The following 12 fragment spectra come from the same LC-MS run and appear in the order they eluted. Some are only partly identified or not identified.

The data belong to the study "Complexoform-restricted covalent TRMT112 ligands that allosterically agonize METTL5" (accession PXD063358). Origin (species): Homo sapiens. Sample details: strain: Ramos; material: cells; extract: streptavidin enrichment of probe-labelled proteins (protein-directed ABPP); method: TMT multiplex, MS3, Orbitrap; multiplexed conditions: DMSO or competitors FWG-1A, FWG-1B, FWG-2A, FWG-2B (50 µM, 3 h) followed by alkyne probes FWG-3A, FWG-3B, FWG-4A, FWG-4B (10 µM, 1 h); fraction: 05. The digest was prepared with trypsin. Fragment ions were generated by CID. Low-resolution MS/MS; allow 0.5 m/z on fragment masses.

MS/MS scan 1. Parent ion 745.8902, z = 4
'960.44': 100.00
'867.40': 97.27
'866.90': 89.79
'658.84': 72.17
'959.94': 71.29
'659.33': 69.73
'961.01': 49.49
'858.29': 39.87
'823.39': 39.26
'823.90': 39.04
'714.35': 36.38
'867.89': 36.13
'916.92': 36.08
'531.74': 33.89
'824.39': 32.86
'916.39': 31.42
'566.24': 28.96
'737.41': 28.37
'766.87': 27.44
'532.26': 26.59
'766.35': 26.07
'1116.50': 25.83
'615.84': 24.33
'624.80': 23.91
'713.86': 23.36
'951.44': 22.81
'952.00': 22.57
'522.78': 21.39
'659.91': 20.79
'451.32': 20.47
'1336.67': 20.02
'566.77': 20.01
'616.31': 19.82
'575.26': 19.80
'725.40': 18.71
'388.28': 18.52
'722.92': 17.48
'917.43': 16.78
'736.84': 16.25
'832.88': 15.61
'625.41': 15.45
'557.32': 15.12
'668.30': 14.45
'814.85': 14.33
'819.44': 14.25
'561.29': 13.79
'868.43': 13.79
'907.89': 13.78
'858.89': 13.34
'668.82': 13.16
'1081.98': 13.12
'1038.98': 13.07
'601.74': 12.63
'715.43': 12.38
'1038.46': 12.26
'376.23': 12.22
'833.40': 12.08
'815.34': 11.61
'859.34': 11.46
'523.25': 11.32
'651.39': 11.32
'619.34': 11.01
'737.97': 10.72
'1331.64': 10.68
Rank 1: AGK[+304.2071]EESGVSVSNSQPTNESHSIK[+304.2071] - 0.99
Modifications: a TMTpro tag on K3 and a TMTpro tag on K23
Molecular formula: C112[13C]14H208N32[15N]4O46
Labelled peaks:
451.32 y1
531.74 b8^2+
561.29 b3
575.26 b9^2+
624.80 b10^2+
651.39 y3
658.84 y9^2+
668.30 b11^2+
722.92 y10^2+
725.40 b12^2+
766.87 y11^2+
819.44 b5
823.39 y12^2+
832.88 b14^2+
867.40 y13^2+
916.92 y14^2+
960.44 y15^2+
1038.46 y17^2+
1081.98 y18^2+

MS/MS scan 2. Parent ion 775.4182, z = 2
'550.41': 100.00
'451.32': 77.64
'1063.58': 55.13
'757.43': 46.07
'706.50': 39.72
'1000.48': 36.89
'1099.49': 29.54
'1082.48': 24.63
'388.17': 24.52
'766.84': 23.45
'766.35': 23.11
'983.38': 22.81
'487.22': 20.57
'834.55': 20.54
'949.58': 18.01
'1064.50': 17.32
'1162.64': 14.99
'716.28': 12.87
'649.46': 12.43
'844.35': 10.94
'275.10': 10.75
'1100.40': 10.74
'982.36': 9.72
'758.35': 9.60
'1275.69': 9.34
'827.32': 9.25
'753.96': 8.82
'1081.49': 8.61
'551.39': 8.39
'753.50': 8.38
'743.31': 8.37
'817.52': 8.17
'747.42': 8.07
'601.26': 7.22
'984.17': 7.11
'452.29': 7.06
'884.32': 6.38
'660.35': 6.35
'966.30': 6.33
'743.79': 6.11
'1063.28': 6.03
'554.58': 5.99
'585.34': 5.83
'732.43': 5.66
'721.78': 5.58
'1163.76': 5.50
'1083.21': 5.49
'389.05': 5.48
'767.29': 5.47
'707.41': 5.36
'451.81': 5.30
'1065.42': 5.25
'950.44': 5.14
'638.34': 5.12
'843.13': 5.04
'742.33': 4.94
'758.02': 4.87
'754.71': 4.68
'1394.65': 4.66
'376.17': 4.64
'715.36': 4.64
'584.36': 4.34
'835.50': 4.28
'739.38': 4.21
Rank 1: NC[+57.0215]LVNDQGVVK[+304.2071] - 0.99
Modifications: carbamidomethylation on C2 and a TMTpro tag on K11
Molecular formula: C59[13C]7H113N17[15N]2O21S
Labelled peaks:
275.10 b2
388.17 b3
389.05 b3 isotope
451.32 y1
487.22 b4
550.41 y2
551.39 y2 isotope
584.36 b5-NH3
601.26 b5
638.34 y9^2+
649.46 y3
706.50 y4
707.41 y4 isotope
716.28 b6
766.35 prec-H2O^2+
817.52 y5-NH3
827.32 b7-NH3
834.55 y5
835.50 y5 isotope
844.35 b7
884.32 b8-NH3
949.58 y6
950.44 y6 isotope
982.36 b9-H2O
983.38 b9-NH3
1000.48 b9
1063.58 y7
1064.50 y7 isotope
1081.49 b10-H2O
1082.48 b10-NH3
1099.49 b10
1100.40 b10 isotope
1162.64 y8
1163.76 y8 isotope
1275.69 y9

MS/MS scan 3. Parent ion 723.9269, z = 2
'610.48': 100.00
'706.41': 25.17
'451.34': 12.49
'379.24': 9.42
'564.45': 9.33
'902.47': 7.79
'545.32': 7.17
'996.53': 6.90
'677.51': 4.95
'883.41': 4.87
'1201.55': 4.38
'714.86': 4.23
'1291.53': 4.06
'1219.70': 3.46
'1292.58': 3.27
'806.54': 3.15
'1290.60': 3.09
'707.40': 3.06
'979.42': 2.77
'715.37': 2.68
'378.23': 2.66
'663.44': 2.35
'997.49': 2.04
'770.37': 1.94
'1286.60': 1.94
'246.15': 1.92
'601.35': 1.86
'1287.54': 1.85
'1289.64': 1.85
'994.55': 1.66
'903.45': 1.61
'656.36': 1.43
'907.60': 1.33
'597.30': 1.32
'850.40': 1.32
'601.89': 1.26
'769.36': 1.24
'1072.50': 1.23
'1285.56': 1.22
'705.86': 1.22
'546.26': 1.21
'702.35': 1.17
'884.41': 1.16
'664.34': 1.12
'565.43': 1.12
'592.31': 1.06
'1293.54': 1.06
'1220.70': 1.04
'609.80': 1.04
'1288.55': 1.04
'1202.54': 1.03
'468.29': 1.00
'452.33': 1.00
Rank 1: NIPQSTEILK[+304.2071] - 0.99
Modifications: a TMTpro tag on K10
Molecular formula: C58[13C]7H112N14[15N]2O20
Labelled peaks:
451.34 y1
452.33 y1 isotope
564.45 y2
565.43 y2 isotope
610.48 y8^2+
677.51 y3
714.86 prec-H2O^2+
770.37 b7
806.54 y4
883.41 b8
884.41 b8 isotope
979.42 b9-NH3
996.53 b9
997.49 b9 isotope
1219.70 y8
1220.70 y8 isotope

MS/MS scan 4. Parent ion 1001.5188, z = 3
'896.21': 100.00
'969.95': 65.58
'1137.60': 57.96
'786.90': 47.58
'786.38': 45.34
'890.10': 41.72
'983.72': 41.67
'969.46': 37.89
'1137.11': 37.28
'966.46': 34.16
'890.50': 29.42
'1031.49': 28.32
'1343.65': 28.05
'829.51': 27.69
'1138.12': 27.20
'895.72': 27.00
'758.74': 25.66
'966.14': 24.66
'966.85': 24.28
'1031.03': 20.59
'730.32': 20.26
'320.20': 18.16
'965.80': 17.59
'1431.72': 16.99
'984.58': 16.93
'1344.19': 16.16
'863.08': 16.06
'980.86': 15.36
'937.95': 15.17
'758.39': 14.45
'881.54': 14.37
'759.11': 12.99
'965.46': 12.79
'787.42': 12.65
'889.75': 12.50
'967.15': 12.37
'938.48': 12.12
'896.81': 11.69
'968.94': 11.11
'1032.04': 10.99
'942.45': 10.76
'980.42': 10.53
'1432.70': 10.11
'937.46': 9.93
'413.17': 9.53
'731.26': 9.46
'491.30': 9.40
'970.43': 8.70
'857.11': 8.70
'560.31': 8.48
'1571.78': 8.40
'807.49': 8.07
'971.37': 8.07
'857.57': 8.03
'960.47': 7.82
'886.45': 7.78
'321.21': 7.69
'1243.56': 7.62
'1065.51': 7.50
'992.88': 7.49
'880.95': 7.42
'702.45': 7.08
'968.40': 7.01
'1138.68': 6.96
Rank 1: [+304.2071]-EK[+304.2071]DSVMSAN[+0.9840]GK[+304.2071]PDPDTVPDS - 0.60; or anything else - 0.40
Labelled peaks:
491.30 b3^2+
730.32 y7
731.26 y7 isotope
758.74 b13^3+
786.90 b9^2+
863.08 b16^3+
896.21 b17^3+
942.45 y9
966.46 b19^3+
968.40 y16^2+
1031.49 b11^2+
1137.60 b13^2+
1243.56 b15^2+
1343.65 b17^2+
1431.72 y11
1432.70 y11 isotope
1571.78 b9

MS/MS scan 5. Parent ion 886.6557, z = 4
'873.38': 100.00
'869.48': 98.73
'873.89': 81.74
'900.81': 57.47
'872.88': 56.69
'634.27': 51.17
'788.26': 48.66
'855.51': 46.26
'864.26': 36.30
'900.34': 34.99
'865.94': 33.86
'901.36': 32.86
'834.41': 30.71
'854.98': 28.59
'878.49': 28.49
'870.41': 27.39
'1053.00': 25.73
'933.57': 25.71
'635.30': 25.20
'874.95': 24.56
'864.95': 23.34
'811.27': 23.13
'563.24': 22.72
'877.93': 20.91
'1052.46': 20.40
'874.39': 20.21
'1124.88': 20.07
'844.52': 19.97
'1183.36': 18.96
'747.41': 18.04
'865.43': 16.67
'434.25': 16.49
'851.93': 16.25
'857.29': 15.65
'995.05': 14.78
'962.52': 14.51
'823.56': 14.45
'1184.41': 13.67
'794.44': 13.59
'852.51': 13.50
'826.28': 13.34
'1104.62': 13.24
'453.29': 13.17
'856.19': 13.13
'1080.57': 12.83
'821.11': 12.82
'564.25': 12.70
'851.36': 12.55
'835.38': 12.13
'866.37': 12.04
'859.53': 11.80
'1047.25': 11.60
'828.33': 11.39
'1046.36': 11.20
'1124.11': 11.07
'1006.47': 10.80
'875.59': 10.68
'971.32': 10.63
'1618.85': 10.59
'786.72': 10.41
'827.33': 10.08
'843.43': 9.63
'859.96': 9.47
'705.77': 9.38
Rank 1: SSSQPSSC[+57.0215]C[+57.0215]SDPSK[+304.2071]PGGNVEGATQSLAEQMR - 0.90
Modifications: carbamidomethylation on C8, carbamidomethylation on C9 and a TMTpro tag on K14
Molecular formula: C134[13C]7H232N42[15N]2O56S3
Labelled peaks:
434.25 y3
563.24 y4
634.27 y5
635.30 y5 isotope
747.41 y6
821.11 b8
826.28 y21^3+
834.41 y7
835.38 y7 isotope
855.51 y22^3+
873.38 y17^2+
900.81 b14^2+
962.52 y8
1052.46 y27^3+
1183.36 b11
1184.41 b11 isotope

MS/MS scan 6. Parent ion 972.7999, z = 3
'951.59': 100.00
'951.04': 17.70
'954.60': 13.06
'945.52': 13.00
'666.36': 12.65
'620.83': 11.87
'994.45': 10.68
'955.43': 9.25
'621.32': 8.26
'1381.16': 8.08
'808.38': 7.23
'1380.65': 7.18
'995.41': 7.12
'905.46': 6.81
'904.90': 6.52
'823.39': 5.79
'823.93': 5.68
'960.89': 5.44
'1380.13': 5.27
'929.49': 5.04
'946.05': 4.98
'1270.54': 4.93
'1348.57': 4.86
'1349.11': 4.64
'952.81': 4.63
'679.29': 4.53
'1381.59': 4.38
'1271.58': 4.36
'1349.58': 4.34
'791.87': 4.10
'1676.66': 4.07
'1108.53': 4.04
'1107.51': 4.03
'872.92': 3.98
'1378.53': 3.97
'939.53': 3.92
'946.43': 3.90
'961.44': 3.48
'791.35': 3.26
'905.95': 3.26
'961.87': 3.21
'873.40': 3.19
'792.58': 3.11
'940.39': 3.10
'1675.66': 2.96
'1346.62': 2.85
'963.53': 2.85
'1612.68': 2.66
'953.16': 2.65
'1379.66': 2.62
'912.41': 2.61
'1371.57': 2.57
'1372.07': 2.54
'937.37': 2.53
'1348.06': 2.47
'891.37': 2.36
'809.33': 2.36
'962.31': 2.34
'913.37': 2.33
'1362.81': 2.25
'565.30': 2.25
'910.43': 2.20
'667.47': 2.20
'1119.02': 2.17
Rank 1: [+304.2071]-SK[+304.2071]TEADM[+15.9949]EEYIWENSSSER selected as M+1 - 0.99
Modifications: a TMTpro tag on the N-terminus, a TMTpro tag on K2 and oxidation on M7
Molecular formula: C111[13C]14H193N27[15N]4O46S
Labelled peaks:
565.30 y5
620.83 b6^2+
679.29 y6
791.35 y7-NH3
808.38 y7
809.33 y7 isotope
994.45 y8
995.41 y8 isotope
1107.51 y9
1270.54 y10
1271.58 y10 isotope
1675.66 y13

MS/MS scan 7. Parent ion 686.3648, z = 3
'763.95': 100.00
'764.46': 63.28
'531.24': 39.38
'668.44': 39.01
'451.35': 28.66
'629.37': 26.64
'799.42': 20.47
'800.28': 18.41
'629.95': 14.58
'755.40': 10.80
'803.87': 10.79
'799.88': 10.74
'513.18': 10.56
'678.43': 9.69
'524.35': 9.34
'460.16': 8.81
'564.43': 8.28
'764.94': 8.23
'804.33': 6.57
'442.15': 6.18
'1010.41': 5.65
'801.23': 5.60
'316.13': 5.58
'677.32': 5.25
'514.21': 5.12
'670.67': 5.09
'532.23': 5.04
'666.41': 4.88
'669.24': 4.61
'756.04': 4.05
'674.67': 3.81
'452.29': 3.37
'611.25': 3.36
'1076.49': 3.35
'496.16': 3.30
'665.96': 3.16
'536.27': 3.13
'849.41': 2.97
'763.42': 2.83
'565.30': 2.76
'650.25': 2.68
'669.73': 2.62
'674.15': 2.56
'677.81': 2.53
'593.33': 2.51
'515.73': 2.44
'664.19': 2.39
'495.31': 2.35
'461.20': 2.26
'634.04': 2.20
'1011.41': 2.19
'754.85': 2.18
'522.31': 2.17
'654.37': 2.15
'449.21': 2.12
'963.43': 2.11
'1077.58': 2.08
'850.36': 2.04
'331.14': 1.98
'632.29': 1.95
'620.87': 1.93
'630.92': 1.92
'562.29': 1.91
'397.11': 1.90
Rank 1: SQDEAPGDPIQQLNLK[+304.2071] - 0.99
Modifications: a TMTpro tag on K16
Molecular formula: C82[13C]7H146N22[15N]2O31
Labelled peaks:
331.14 b3
442.15 b4-H2O
449.21 b9^2+
451.35 y1
452.29 y1 isotope
460.16 b4
461.20 b4 isotope
513.18 b5-H2O
524.35 y6^2+
531.24 b5
532.23 b5 isotope
564.43 y2
565.30 y2 isotope
611.25 b6-NH3
629.37 y8^2+
678.43 y3
755.40 y11-NH3^2+ or y11-H2O^2+
763.95 y11^2+
799.42 y12^2+
803.87 b15^2+
1010.41 b10
1011.41 b10 isotope

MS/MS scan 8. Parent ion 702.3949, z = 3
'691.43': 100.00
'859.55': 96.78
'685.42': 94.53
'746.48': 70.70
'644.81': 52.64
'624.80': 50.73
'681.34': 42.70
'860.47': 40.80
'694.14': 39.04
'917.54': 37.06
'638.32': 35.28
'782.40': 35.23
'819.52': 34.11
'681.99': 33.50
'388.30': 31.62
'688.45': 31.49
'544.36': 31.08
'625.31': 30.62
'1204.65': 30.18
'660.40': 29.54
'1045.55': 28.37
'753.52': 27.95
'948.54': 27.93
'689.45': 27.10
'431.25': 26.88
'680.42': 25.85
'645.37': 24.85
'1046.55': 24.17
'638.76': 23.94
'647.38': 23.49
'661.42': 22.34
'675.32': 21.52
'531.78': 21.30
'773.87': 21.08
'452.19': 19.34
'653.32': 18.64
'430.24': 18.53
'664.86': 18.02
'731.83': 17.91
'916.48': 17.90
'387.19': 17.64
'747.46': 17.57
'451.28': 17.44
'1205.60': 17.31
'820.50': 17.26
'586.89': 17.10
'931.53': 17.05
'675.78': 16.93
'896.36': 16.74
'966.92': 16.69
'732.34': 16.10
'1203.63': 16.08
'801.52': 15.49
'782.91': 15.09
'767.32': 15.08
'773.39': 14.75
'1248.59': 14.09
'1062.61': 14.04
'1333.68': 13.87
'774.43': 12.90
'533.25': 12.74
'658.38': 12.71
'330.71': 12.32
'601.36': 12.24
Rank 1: NLK[+304.2071]LEGTEDLSDVLVR - 0.99
Modifications: a TMTpro tag on K3
Molecular formula: C85[13C]7H158N22[15N]2O31
Labelled peaks:
330.71 b3^2+
387.19 y3
601.36 y5
653.32 b9^2+
660.40 b3
688.45 y6
773.39 b4
801.52 y7
916.48 y8 or b14^2+
1045.55 y9
1203.63 y11

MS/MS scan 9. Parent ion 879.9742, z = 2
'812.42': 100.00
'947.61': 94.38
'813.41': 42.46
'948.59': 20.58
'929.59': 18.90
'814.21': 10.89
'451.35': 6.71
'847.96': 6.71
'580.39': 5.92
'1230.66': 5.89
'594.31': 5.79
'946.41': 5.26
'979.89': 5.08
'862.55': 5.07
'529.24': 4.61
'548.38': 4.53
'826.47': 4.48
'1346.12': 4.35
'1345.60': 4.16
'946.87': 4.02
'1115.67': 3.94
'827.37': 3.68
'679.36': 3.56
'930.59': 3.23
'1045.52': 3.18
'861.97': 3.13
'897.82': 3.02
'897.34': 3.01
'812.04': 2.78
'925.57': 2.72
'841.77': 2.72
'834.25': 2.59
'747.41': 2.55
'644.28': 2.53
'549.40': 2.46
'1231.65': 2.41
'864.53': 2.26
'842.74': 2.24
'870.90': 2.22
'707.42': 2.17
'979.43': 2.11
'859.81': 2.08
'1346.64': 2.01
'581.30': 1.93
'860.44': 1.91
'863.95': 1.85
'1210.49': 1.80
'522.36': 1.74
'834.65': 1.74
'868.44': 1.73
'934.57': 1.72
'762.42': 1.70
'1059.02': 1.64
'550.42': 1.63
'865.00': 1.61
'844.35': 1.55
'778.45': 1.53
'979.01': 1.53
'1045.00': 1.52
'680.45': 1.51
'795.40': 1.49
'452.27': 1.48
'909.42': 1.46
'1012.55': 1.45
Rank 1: [+304.2071]-TVELSIPADPANLD - 0.90
Modifications: a TMTpro tag on the N-terminus
Molecular formula: C71[13C]7H128N16[15N]2O27
Peptide ends: one end was not made by the enzyme
Labelled peaks:
529.24 y5
644.28 y6
747.41 b4
812.42 y8
813.41 y8 isotope
925.57 y9
929.59 b6-H2O
947.61 b6
948.59 b6 isotope
1115.67 b8
1230.66 b9
1231.65 b9 isotope

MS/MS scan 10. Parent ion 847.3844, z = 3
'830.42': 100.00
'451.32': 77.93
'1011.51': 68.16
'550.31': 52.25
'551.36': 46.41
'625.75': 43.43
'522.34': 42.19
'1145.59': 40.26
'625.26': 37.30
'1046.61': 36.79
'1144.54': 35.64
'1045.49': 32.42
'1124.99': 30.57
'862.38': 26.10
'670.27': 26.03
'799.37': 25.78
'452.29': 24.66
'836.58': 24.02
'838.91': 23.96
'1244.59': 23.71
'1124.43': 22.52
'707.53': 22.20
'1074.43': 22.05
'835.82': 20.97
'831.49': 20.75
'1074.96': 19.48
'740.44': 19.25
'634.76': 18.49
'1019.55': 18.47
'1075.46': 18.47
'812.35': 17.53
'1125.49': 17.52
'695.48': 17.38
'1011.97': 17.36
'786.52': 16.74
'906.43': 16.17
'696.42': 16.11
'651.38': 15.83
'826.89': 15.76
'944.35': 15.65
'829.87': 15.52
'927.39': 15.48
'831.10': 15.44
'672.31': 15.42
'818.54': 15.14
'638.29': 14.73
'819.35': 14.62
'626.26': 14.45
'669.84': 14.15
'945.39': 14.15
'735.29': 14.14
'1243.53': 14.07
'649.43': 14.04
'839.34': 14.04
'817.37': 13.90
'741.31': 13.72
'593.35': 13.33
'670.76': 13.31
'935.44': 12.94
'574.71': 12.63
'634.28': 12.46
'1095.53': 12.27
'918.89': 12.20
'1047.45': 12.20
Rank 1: [+304.2071]-YGTNPEETAAEESWDYVQF - 0.60; or anything else - 0.40
Labelled peaks:
625.26 b9-H2O^2+
634.28 b9^2+
669.84 b10^2+
740.44 b4
839.34 y6-H2O
935.44 b14^2+
944.35 y7
1074.43 b16^2+
1095.53 b7

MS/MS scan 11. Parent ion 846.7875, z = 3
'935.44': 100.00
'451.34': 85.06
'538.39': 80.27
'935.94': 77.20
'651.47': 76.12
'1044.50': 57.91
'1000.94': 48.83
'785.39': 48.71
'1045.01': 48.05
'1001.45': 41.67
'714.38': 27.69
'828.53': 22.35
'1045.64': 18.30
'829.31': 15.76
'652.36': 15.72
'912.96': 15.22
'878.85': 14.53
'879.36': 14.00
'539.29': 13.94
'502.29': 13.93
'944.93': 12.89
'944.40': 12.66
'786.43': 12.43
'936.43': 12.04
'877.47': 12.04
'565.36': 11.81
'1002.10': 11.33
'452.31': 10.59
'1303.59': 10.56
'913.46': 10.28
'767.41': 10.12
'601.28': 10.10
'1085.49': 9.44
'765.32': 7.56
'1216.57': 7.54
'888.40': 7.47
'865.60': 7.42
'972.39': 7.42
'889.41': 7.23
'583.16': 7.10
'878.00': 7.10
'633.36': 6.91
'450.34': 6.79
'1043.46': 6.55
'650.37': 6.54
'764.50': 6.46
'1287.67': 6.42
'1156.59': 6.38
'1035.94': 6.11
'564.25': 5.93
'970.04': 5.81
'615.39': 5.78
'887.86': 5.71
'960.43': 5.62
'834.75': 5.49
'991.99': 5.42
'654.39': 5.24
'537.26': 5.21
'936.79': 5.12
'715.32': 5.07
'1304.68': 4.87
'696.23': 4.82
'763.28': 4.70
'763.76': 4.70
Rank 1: EVSDGIIAPGYEEEALTILSK[+304.2071] - 0.99
Modifications: a TMTpro tag on K21
Molecular formula: C107[13C]7H185N23[15N]2O39
Labelled peaks:
451.34 y1
452.31 y1 isotope
538.39 y2
539.29 y2 isotope
601.28 b6
633.36 y3-H2O
651.47 y3
652.36 y3 isotope
654.39 y9^2+
714.38 b7
715.32 b7 isotope
764.50 y4
767.41 b8-H2O
785.39 b8
786.43 b8 isotope
828.53 b16-H2O^2+
865.60 y5
877.47 y13^2+
878.85 b17-H2O^2+
887.86 b17^2+
912.96 y14^2+
935.44 b18-H2O^2+
944.93 b18^2+
991.99 b19-H2O^2+
1000.94 b19^2+
1044.50 b20^2+

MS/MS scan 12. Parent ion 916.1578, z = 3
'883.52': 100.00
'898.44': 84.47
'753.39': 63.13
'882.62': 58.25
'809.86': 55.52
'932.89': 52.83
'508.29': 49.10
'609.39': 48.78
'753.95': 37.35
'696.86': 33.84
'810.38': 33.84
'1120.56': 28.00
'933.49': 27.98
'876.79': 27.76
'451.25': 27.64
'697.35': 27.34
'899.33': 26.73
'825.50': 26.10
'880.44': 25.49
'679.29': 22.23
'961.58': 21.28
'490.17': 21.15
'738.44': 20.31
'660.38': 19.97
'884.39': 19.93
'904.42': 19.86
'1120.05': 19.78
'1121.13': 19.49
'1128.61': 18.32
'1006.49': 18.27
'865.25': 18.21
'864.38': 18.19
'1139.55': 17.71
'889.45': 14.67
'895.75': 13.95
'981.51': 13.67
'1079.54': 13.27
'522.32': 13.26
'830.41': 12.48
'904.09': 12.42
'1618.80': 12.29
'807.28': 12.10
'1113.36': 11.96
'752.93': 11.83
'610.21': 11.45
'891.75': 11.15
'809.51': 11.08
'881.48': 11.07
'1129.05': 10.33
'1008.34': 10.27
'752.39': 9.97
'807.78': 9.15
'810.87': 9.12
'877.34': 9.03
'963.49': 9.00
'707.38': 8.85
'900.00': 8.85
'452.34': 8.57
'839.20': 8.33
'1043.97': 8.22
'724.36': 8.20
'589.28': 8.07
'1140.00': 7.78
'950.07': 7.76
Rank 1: [+304.2071]-N[+0.9840]SAVETVEQELLFVGSETGK[+304.2071] - 0.85; or anything else - 0.15
Modifications: a TMTpro tag on the N-terminus, deamidation on N1 and a TMTpro tag on K20
Molecular formula: C108[13C]14H198N24[15N]4O42
Labelled peaks:
451.25 y1
452.34 y1 isotope
508.29 y2
609.39 y3
610.21 y3 isotope
660.38 b4-NH3
696.86 b10^2+
738.44 y4
753.39 b11^2+
809.86 b12^2+
825.50 y5
882.62 y6
883.52 b13^2+
889.45 b6-H2O
932.89 b14^2+
961.58 b15^2+
981.51 y7
1006.49 b7
1120.05 b18^2+
1128.61 y8
1139.55 b19-H2O^2+
1618.80 b12